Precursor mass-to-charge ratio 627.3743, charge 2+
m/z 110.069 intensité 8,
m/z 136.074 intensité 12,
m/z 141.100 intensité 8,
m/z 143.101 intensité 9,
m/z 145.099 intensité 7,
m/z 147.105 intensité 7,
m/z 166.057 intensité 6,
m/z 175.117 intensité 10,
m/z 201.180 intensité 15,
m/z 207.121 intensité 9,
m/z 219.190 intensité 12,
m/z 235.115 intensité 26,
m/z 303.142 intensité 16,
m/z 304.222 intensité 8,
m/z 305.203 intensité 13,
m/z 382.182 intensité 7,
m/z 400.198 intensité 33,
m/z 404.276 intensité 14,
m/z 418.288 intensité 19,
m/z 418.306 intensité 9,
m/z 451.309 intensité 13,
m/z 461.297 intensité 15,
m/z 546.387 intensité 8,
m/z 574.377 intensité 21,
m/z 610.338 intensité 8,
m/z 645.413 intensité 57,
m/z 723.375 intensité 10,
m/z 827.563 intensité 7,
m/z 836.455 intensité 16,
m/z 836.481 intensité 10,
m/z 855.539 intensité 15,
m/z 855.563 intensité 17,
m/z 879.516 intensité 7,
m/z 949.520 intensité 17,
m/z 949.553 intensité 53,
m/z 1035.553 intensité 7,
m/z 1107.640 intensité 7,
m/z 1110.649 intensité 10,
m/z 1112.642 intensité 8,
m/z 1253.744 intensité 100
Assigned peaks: {"immonium Y": 136.074, "y1+": 175.117, "b1+": 418.288, "b3+": 645.413, "y6+": 723.375, "y7+": 836.455, "b5+": 879.516, "parent+": 1253.744}
ID: [iTRAQ8plex]-LLNYALSR
Est. probability: 0.99
Monoisotopic mass: 1252.7446 Da
Error: -8.4 ppm
Explained intensity: 35%
Bond coverage: 5 of 7
Species: Thermococcus eurythermalis
Order not fixed by the main ion series: Y4-A5, L6-S7

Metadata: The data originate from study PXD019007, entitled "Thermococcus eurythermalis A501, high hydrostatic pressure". Organism of origin: Thermococcus eurythermalis. Cleaved with trypsin. The spectra were recorded on TripleTOF 5600.